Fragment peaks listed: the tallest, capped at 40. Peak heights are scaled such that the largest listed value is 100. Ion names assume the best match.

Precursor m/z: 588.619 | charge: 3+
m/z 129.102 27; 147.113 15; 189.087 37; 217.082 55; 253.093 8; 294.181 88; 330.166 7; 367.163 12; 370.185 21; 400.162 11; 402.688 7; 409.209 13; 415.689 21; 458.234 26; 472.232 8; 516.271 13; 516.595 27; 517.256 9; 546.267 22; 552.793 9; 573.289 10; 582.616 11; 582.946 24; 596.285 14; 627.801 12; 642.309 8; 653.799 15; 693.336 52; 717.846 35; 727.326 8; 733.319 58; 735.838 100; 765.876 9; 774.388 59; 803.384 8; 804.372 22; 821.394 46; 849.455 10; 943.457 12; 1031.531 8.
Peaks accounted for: 147.113 -> y1, 294.181 -> y2, 409.209 -> y3, 546.267 -> y4, 693.336 -> y5, 821.394 -> y6, 1031.531 -> y8, 516.271 -> y8(2+), 596.285 -> y9(2+), 653.799 -> y10(2+), 717.846 -> y11(2+), 774.388 -> y12(2+), 516.595 -> y12(3+), 217.082 -> b2, 330.166 -> b3, 573.289 -> b5, 733.319 -> b6, 367.163 -> b6(2+), 415.689 -> b7(2+), 943.457 -> b8, 472.232 -> b8(2+), 735.838 -> b12(2+), 129.102 -> y1-18, 803.384 -> y6-18, 804.372 -> y6-17, 402.688 -> y6-17(2+), 765.876 -> y12-17(2+), 727.326 -> b12-17(2+), 189.087 -> a2, 582.616 -> parent-18(3+), 582.946 -> parent-17(3+), 253.093 -> int. HD, 400.162 -> int. FHD
Candidates, best first:
- SELKDC[+57.0215]PLQFHDFK [near certain]
Mods: carbamidomethylation on C6 | Formula: C79H118N20O24S | Matched intensity: 90% | Backbone bonds with an ion: 12 of 13 | Measured neutral mass: 1762.835 Da | Residues whose order the peaks leave open: S1-E2

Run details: Experimental condition: run type: standard. Ion dissociation was performed by HCD. The peptides are synthetic standards.